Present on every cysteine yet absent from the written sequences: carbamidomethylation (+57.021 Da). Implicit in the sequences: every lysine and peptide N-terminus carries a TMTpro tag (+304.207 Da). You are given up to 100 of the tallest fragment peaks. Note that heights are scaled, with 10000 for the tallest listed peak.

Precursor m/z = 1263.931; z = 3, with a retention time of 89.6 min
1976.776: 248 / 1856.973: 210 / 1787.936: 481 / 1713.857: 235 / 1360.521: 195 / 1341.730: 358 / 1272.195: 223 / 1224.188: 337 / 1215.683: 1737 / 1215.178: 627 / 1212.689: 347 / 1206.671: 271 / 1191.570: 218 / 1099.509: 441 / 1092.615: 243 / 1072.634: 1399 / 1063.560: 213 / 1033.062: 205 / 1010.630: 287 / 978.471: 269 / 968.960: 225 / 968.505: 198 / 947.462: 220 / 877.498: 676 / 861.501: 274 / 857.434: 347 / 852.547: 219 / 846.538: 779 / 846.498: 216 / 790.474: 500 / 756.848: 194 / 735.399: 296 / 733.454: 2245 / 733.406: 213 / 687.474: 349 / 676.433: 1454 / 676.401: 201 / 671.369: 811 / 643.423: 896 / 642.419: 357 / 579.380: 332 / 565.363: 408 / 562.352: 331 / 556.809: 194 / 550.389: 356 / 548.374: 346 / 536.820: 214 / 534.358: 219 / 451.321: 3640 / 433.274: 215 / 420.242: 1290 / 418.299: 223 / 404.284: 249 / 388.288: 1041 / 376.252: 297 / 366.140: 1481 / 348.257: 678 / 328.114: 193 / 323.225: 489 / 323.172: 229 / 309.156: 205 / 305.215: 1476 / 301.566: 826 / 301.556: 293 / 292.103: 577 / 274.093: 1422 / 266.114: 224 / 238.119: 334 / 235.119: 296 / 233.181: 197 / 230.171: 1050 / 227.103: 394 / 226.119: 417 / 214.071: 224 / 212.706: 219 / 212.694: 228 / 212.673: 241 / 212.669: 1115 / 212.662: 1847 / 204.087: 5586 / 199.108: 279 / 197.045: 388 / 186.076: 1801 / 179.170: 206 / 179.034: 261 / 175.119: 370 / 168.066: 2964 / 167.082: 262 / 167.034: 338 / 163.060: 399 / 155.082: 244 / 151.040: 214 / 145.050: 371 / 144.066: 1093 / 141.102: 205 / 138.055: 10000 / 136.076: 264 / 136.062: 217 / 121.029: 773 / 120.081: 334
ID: DKWSTDQEDGS(+79.97)DQDLAGT(+79.97)PELGPQK (99%)
Modified residues: phosphorylation on S11 and phosphorylation on T18
Elemental formula: C137[13C]21H250N34[15N]6O62P2
Explained intensity: 24%
Cleavages seen: 11 of 24
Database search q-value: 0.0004
Measured neutral mass: 3788.771 Da
Order taken from the database: W3-D6, E8-D9, G10-T18, P19-E20
Peaks accounted for: y1+ 451.32, y4+ 733.45, whole tag 305.22, y3+ 676.43, y7+ 1072.63, b1+ 420.24, b6++ 671.37, y5+ 846.54, b14-H3PO4++ 1099.51, b6+ 1341.73, y9-H3PO4+ 1212.69, b9++ 857.43, y2+ 579.38, y2-NH3+ 562.35, b7++ 735.40, a3+ 1010.63, b9+ 1713.86, b2+ 852.55, b16-H3PO4++ 1191.57, y7++ 536.82

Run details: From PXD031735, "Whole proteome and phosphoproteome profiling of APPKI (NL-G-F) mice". Source organism: Mus musculus. Conditions of this sample: material: brain. Digestion of the proteins employed trypsin. Recorded with HCD fragmentation (instrument: Q Exactive HF).